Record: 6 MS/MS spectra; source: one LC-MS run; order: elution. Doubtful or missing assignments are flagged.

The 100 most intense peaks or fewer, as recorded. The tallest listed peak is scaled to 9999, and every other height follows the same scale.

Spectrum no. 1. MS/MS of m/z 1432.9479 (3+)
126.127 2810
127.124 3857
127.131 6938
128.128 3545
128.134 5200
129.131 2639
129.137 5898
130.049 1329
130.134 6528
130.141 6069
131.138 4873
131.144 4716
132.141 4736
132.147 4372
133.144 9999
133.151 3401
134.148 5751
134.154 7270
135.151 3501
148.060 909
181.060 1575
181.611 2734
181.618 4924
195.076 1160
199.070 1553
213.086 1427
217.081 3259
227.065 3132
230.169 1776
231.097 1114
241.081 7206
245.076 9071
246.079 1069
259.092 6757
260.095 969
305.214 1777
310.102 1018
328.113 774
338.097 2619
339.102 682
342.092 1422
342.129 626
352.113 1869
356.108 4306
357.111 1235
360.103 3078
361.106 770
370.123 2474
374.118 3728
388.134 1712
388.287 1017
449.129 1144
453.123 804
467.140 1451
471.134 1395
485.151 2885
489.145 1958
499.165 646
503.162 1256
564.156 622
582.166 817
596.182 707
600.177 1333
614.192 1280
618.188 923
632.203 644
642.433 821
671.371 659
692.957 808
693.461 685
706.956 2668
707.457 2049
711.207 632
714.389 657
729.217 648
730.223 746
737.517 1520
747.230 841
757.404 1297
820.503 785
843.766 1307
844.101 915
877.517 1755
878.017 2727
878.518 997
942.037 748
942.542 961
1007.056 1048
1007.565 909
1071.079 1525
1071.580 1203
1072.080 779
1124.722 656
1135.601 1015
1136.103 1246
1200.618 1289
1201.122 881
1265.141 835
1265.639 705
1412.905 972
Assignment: (+304.21)-K(+304.21)K(+304.21)NEPEDEEEEEEEEDEDEEEEDEDEE
Match probability: 0.90
PTMs: a TMTpro tag on the N-terminus, a TMTpro tag on K1 and a TMTpro tag on K2
Calculated mass: 4295.8190 Da
Explained intensity: 58%
Peak identities: 133.144 reporter, 134.154 reporter, 127.131 reporter, 259.092 y2-18, 130.134 reporter, 130.141 reporter, 129.137 reporter, 134.148 reporter, 128.134 reporter, 131.138 reporter, 132.141 reporter, 131.144 reporter, 132.147 reporter, 127.124 reporter, 374.118 y3-18, 128.128 reporter, 135.151 reporter, 133.151 reporter, 126.127 reporter, 878.017 b7^2+ isotope, 706.956 b4^2+, 129.131 reporter, 707.457 b4^2+ isotope, 305.214 intact tag, 877.517 b7^2+, 1071.079 b10^2+, 737.517 b1, 130.049 y1-18, 503.162 y4-18, 1136.103 b11^2+ isotope, 1071.580 b10^2+ isotope, 1135.601 b11^2+, 878.518 b7^2+ 2nd isotope, 1412.905 b4, 260.095 y2-18 isotope, 942.542 b8^2+ isotope, 618.188 y5-18, 148.060 y1, 747.230 y6-18, 642.433 b3^2+, 1072.080 b10^2+ 2nd isotope, 942.037 b8^2+

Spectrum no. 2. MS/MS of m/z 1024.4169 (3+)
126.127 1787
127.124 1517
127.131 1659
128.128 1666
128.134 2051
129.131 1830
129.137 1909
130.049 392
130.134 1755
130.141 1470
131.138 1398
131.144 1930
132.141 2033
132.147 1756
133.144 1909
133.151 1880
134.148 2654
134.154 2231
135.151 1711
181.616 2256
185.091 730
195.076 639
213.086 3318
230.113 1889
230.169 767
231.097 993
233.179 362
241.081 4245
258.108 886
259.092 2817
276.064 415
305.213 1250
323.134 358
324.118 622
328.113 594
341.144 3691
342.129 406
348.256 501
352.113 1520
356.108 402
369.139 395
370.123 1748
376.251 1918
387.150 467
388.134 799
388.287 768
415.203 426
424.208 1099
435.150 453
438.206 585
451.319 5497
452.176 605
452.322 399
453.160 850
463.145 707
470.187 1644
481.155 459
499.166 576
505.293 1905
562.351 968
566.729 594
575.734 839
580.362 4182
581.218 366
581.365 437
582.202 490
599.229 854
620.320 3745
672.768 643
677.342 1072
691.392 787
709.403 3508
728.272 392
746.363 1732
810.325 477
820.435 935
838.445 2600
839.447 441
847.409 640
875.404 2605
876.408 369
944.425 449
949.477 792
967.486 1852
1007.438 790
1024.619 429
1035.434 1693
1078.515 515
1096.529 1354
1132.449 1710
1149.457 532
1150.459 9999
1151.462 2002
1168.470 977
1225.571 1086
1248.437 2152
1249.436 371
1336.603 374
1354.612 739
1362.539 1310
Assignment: (+304.21)-AEDGS(+79.97)EC(+57.02)DPDQEEEEEEEEK(+304.21)
Match probability: 0.99
PTMs: a TMTpro tag on the N-terminus, phosphorylation on S5, carbamidomethylation on C7 and a TMTpro tag on K20
Calculated mass: 3070.2255 Da
Explained intensity: 84%
Peak identities: 1150.459 b8-98, 451.319 y1, 241.081 int EE-18, 580.362 y2, 620.320 b3, 341.144 int PDQ, 709.403 y3, 213.086 int DP, 259.092 int EE, 134.148 reporter, 875.404 b6-98, 838.445 y4, 134.154 reporter, 1248.437 b8, 128.134 reporter, 132.141 reporter, 1151.462 b8-98 isotope, 131.144 reporter, 376.251 b1, 129.137 reporter, 133.144 reporter, 505.293 b2, 230.113 int QE-28, 133.151 reporter, 967.486 y5, 129.131 reporter, 126.127 reporter, 132.147 reporter, 130.134 reporter, 370.123 int EEE-18, 746.363 b5-98, 135.151 reporter, 1035.434 b7-98, 128.128 reporter, 127.131 reporter, 470.187 int PDQE, 127.124 reporter, 130.141 reporter, 131.138 reporter, 1096.529 y6, 1362.539 b10-98, 305.213 intact tag, 1225.571 y7, 677.342 b4, 231.097 int EE-28, 562.351 y2-18, 820.435 y4-18, 258.108 int QE, 599.229 int PDQEE, 388.134 int EEE, 949.477 y5-18, 691.392 y3-18, 1354.612 y8, 185.091 int DP-28, 328.113 int DPD, 1078.515 y6-18, 348.256 a1, 387.150 int QEE, 839.447 y4 isotope, 581.365 y2 isotope, 276.064 int C(+57.02)D, 452.322 y1 isotope, 369.139 int QEE-18, 728.272 int PDQEEE, 1336.603 y8-18, 1249.436 b8 isotope, 876.408 b6-98 isotope

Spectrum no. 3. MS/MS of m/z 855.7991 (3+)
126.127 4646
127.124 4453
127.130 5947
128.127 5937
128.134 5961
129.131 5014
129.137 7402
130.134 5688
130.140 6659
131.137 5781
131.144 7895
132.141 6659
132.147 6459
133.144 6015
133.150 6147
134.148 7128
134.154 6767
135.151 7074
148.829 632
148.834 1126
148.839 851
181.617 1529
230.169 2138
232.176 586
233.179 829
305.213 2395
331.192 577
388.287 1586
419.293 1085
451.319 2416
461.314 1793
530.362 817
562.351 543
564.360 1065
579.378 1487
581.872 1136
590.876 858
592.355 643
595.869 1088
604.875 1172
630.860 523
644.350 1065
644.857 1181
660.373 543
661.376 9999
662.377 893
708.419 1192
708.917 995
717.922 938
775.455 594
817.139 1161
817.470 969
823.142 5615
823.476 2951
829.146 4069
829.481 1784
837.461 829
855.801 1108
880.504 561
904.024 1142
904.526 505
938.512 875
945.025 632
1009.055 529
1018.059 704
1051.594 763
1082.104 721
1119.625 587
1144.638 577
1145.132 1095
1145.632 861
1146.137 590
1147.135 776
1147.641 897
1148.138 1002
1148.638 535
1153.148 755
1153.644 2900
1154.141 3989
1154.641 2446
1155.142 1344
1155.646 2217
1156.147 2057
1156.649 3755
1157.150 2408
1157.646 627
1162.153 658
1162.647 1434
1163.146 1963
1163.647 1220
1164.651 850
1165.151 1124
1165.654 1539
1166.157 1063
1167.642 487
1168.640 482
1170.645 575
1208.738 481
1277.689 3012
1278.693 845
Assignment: (+304.21)-RMS(+79.97)PK(+304.21)PELTEEQK(+304.21)
Match probability: 0.99
PTMs: a TMTpro tag on the N-terminus, phosphorylation on S3, a TMTpro tag on K5 and a TMTpro tag on K13
Calculated mass: 2564.3855 Da
Explained intensity: 70%
Peak identities: 661.376 b3-98, 131.144 reporter, 129.137 reporter, 134.148 reporter, 135.151 reporter, 134.154 reporter, 130.140 reporter, 132.141 reporter, 132.147 reporter, 133.150 reporter, 133.144 reporter, 128.134 reporter, 127.130 reporter, 128.127 reporter, 131.137 reporter, 130.134 reporter, 823.142 precursor-98^3+, 129.131 reporter, 126.127 reporter, 127.124 reporter, 1277.689 y8, 823.476 precursor-98^3+ isotope, 451.319 y1, 305.213 intact tag, 461.314 b1, 579.378 y2, 708.419 y3, 644.857 b5^2+, 904.024 y10^2+, 855.801 precursor^3+, 595.869 b5-98^2+, 564.360 a2, 662.377 b3-98 isotope, 938.512 y5, 1278.693 y8 isotope, 837.461 y4, 530.362 int PK(+304.21), 1051.594 y6, 592.355 b2, 945.025 b11-98^2+, 331.192 b3-98^2+, 880.504 b10-98^2+, 562.351 y2-17, 1009.055 b12-98^2+, 904.526 y10^2+ isotope

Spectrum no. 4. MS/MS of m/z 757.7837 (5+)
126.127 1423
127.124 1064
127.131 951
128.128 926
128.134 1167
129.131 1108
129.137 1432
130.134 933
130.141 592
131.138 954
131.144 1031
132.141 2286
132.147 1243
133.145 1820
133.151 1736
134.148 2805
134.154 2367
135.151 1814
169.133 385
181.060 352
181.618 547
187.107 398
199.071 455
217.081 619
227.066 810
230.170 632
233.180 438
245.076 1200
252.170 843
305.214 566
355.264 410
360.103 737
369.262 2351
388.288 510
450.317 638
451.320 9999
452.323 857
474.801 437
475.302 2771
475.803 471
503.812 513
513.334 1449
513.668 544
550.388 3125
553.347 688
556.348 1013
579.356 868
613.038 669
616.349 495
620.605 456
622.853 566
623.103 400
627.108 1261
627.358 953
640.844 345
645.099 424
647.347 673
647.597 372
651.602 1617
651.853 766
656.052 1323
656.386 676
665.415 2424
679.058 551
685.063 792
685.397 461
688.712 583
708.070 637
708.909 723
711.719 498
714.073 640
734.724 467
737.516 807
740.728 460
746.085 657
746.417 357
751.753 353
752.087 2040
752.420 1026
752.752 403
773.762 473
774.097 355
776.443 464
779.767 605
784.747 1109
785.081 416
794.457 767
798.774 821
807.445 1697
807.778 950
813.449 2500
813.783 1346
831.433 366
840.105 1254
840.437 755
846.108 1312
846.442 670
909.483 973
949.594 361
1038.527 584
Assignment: (+304.21)-K(+304.21)PDGVK(+304.21)ESTES(+79.97)S(+79.97)NTTIEDEDVK(+304.21)
Match probability: 0.15
Also possible: (+304.21)-K(+304.21)PDGVK(+304.21)ES(+79.97)TES(+79.97)SNTTIEDEDVK(+304.21), 0.10; (+304.21)-K(+304.21)PDGVK(+304.21)ES(+79.97)TESS(+79.97)NTTIEDEDVK(+304.21), 0.10; (+304.21)-K(+304.21)PDGVK(+304.21)ESTES(+79.97)SNT(+79.97)TIEDEDVK(+304.21), 0.05
The peaks do not settle the modification site.
Peak identities for the leading candidate: 451.320 y1, 550.388 y2, 134.148 reporter, 475.302 b3^2+, 665.415 y3, 134.154 reporter, 369.262 b1^2+, 132.141 reporter, 133.145 reporter, 135.151 reporter, 133.151 reporter, 513.334 b6^3+, 129.137 reporter, 126.127 reporter, 132.147 reporter, 128.134 reporter, 129.131 reporter, 127.124 reporter, 131.144 reporter, 556.348 b7^3+, 909.483 y5, 131.138 reporter, 127.131 reporter, 130.134 reporter, 128.128 reporter, 452.323 y1 isotope, 737.516 b1, 794.457 y4, 360.103 int DED, 553.347 b5^2+, 130.141 reporter, 1038.527 y6, 305.214 intact tag, 513.668 b6^3+ isotope, 503.812 b4^2+, 475.803 b3^2+ isotope, 776.443 y4-18, 949.594 b3

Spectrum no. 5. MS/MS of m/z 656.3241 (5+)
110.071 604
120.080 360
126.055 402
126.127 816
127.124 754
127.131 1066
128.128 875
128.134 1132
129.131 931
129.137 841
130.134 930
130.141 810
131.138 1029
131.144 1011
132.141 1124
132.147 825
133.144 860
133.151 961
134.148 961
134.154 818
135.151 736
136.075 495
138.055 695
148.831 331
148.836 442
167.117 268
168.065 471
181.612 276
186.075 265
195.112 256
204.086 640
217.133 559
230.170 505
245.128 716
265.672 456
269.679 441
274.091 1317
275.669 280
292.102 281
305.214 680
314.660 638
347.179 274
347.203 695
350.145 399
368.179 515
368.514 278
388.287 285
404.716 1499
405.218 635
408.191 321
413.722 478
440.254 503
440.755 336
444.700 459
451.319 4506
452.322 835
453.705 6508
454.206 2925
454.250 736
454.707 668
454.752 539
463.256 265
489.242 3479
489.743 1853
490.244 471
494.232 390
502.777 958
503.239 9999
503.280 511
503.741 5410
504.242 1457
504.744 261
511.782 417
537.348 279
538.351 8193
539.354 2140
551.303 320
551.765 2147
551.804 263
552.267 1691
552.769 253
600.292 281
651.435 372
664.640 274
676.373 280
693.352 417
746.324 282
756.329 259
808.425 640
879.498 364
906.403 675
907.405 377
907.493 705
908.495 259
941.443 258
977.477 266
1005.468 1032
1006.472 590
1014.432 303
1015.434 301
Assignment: (+304.21)-RS(+79.97)YDVPPPPM(+15.99)EPDHPFYSNISK(+304.21)
Match probability: 0.90
PTMs: a TMTpro tag on the N-terminus, phosphorylation on S2, oxidation on M10 and a TMTpro tag on K22
Calculated mass: 3276.5812 Da
Explained intensity: 82%
Peak identities: 503.239 b5^2+, 538.351 y2, 453.705 b4^2+, 503.741 b5^2+ isotope, 451.319 y1, 454.206 b4^2+ isotope, 551.765 b6^2+, 539.354 y2 isotope, 552.267 b6^2+ isotope, 404.716 b4-98^2+, 504.242 b5^2+ 2nd isotope, 128.134 reporter, 132.141 reporter, 127.131 reporter, 1005.468 b5, 131.138 reporter, 131.144 reporter, 134.148 reporter, 133.151 reporter, 502.777 b6-98^2+, 129.131 reporter, 130.134 reporter, 128.128 reporter, 133.144 reporter, 129.137 reporter, 452.322 y1 isotope, 132.147 reporter, 134.154 reporter, 126.127 reporter, 130.141 reporter, 127.124 reporter, 135.151 reporter, 454.250 b5-98^2+, 245.128 int PF, 907.493 b5-98, 347.203 b3-98^2+, 305.214 intact tag, 906.403 b4, 454.707 b4^2+ 2nd isotope, 808.425 b4-98, 314.660 b2^2+, 405.218 b4-98^2+ isotope, 110.071 Imm-H, 1006.472 b5 isotope, 217.133 int PF-28, 454.752 b5-98^2+ isotope, 503.280 b6-98^2+ isotope, 136.075 Imm-Y, 444.700 b4-18^2+, 265.672 b2-98^2+, 269.679 y2^2+, 350.145 int PDH, 494.232 b5-18^2+, 907.405 b4 isotope, 651.435 y3, 120.080 Imm-F, 408.191 int PFY, 551.303 b7-98^2+, 600.292 b7^2+, 167.117 int PP-28, 977.477 a5, 551.804 b7-98^2+ isotope, 504.744 b5^2+ 3rd isotope, 908.495 b5-98 isotope, 195.112 int PP, 552.769 b6^2+ 2nd isotope

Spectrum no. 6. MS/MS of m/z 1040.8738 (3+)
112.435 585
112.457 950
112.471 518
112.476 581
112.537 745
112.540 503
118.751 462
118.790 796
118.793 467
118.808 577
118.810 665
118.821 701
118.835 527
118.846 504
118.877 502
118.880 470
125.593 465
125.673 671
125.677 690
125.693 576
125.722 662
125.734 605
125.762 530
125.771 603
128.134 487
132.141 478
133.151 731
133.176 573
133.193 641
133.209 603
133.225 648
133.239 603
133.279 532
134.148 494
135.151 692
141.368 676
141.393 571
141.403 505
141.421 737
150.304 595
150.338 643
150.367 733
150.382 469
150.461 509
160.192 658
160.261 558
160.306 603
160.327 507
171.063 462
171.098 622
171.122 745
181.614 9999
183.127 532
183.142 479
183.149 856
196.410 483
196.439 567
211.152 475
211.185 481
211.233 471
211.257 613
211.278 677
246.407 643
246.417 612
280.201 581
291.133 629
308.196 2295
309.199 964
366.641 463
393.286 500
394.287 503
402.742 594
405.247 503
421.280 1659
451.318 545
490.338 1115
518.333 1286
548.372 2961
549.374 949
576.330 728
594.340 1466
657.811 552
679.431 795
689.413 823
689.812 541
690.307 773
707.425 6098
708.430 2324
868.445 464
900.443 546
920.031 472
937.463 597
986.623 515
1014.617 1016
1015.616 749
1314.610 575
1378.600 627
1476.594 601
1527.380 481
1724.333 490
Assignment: (+304.21)-TSTLPPLPLPPLLPGDDDM(+15.99)DS(+79.97)PK(+304.21)
Match probability: 0.90
PTMs: a TMTpro tag on the N-terminus, oxidation on M19, phosphorylation on S21 and a TMTpro tag on K23
Calculated mass: 3119.5999 Da
Explained intensity: 29%
Peak identities: 707.425 b4, 548.372 y2, 708.430 b4 isotope, 594.340 b3, 1014.617 b7, 549.374 y2 isotope, 689.413 b4-18, 679.431 a4, 690.307 y10-98^2+ isotope, 1015.616 b7 isotope, 133.151 reporter, 576.330 b3-18, 135.151 reporter, 1378.600 y10-98, 1476.594 y10, 451.318 y1, 689.812 y10-98^2+, 986.623 a7, 134.148 reporter, 128.134 reporter, 132.141 reporter

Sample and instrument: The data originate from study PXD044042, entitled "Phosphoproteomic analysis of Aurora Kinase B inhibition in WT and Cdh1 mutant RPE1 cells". Material from Homo sapiens was analysed. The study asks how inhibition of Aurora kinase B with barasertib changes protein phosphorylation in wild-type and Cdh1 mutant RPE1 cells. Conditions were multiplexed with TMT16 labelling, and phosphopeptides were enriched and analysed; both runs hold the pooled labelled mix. Recorded for this sample: strain: RPE1; material: cells; tmt mix: wild type and Cdh1 mutant, barasertib and untreated. enzyme=trypsin. Data were collected with HCD fragmentation on Orbitrap Eclipse.